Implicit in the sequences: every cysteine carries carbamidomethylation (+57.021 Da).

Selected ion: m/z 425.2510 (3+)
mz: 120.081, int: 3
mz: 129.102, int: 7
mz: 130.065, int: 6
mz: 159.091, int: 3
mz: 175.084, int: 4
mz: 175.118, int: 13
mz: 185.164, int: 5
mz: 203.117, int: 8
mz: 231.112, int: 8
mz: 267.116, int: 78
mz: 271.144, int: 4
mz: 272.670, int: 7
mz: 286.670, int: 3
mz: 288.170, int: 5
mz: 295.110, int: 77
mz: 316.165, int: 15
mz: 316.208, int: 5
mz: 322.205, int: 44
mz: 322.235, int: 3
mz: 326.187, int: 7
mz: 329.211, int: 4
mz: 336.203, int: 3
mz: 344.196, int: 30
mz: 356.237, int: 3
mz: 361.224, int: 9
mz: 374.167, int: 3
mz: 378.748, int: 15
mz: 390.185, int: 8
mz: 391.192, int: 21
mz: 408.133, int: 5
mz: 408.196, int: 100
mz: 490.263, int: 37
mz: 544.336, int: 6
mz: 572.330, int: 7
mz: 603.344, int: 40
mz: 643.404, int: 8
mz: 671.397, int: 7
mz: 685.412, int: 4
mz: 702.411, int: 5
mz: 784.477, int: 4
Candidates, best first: {"RKTWVLVTDR": "99%"}
PTMs: none | Formula: C57H96N18O15 | Theoretical neutral mass: 1272.7303 Da | Mass error: +0.7 ppm | Share of listed intensity explained: 26% | Cleavages seen: 5 of 9 | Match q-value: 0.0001 | Protein: Titin (Ttn, A2ASS6)
Ions assigned: 159.091 is imm. W | 175.118 is y1+ | 286.670 is b4++ | 336.203 is b5++ | 374.167 is y3-NH3+ | 391.192 is y3+ | 490.263 is y4+ | 544.336 is a4+ | 572.330 is b4+ | 603.344 is y5+ | 643.404 is a5+ | 671.397 is b5+ | 702.411 is y6+ | 784.477 is b6+

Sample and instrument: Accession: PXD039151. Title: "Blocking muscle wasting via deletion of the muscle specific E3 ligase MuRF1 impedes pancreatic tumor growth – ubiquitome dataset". Organism of origin: Mus musculus. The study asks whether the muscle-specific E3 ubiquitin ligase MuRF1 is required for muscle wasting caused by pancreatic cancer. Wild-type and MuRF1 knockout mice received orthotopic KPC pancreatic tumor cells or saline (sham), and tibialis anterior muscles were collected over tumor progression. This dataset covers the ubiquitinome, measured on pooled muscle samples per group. Recorded for this sample: material: tibialis anterior muscle (pooled); extract: diGly (K-ε-GG) ubiquitin remnant peptide enrichment. Protease: trypsin. Fragmentation: HCD; instrument: Orbitrap Fusion Lumos.